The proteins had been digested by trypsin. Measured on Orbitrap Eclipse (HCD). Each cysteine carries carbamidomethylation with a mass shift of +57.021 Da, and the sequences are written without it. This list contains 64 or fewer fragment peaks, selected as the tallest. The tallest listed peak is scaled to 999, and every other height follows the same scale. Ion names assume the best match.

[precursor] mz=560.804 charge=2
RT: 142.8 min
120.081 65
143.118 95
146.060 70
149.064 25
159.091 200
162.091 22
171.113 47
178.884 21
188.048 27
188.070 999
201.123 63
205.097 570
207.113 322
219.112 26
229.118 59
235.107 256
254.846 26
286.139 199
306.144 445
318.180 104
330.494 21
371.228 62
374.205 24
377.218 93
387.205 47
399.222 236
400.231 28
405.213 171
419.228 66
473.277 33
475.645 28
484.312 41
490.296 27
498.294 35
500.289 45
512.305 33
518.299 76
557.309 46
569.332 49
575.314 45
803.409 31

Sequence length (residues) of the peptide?
10 residues.

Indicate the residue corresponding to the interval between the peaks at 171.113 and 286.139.
A difference of 115.026 is observed; it matches aspartate (D), residue mass 115.027.

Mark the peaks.
205.097 is y1 +W; 318.180 is y2 +L; 518.299 is y4 +SI; 171.113 is b2 +AV; 286.139 is b3 +D; 500.289 is y4-H2O; 143.118 is a2; 371.228 is GLSI internal; 405.213 is FGLS internal; 120.081 is Imm-F; 159.091 is Imm-W

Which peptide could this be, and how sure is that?
AVDFGLSILW
Confidence: fairly confident, 95%

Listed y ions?
y1, y2 and y4.

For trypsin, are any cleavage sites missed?
There are none.

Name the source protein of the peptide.
Secretory carrier-associated membrane protein (A0A8C2LK13), residues 181 to 190; it is shared, with other genes numbering 1.